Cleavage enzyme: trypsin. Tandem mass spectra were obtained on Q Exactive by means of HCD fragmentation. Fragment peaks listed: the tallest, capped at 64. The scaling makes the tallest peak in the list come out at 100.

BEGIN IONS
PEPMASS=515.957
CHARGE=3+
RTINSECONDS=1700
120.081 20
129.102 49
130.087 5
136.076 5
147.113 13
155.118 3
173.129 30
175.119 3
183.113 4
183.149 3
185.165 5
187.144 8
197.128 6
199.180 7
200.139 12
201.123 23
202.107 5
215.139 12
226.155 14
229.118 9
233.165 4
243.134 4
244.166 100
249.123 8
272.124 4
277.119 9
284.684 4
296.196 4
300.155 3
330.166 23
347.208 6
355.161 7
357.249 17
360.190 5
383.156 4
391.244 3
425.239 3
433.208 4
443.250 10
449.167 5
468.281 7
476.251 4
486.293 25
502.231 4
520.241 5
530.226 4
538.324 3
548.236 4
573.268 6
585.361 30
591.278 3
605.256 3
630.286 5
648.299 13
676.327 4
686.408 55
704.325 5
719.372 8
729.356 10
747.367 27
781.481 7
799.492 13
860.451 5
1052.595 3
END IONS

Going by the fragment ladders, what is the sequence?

Precursor at m/z 515.957 and 3+, hence neutral mass 1544.849 Da.

From a start of water plus a proton (19.018), the y ions read from the C-terminal end:
y1 147.113: +128.095 = K
y2 244.166: +97.053 = P
y3 357.249: +113.083 = L/I
y4 486.293: +129.044 = E
y5 585.361: +99.068 = V
y6 686.408: +101.047 = T
y7 799.492: +113.084 = L/I
How far from the last y ion to MH+? 746.36 = an unresolved gap

b series read N-terminus first; origin at a proton (1.007):
b2 200.139: +199.132 = a mass that would fit A + K
b3 347.208: +147.069 = F
b4 476.251: +129.043 = E
b5 591.278: +115.027 = maybe D
b6 648.299: +57.021 = G
b7 747.367: +99.068 = V
b8 860.451: +113.084 = L/I

Result: [199.132 Da]FE[115.027 Da]GVLTVELPK, incomplete where a mass is shown. L is written for L/I.

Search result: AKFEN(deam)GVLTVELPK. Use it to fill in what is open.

AK accounts for the 199.132 gap (calc. 199.132).
N(deam) accounts for the 115.027 gap (calc. 115.027).
Total: 1544.845 Da calculated, 1544.849 Da from the precursor.

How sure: 0.99
Peak assignments:
120.081: F immonium
129.102: y1-H2O
130.087: y1-NH3
147.113: y1
173.129: internal-TV-CO
183.113: b2-NH3
187.144: internal-LT-CO
197.128: internal-LT-H2O
200.139: b2
201.123: internal-TV
215.139: internal-LT
226.155: y2-H2O
229.118: internal-VE
243.134: internal-EL
244.166: y2
249.123: internal-FE-CO
272.124: internal-N(deam)GV
277.119: internal-FE
330.166: internal-TVE
347.208: b3
357.249: y3
391.244: y7-H2O(2+)
443.250: internal-LTVE
449.167: internal-FEN(deam)G
468.281: y4-H2O
476.251: b4
486.293: y4
520.241: internal-KFEN(deam)
573.268: b5-H2O
585.361: y5
591.278: b5
630.286: b6-H2O
648.299: b6
686.408: y6
719.372: a7
729.356: b7-H2O
747.367: b7
781.481: y7-H2O
799.492: y7
860.451: b8
1052.595: y10-H2O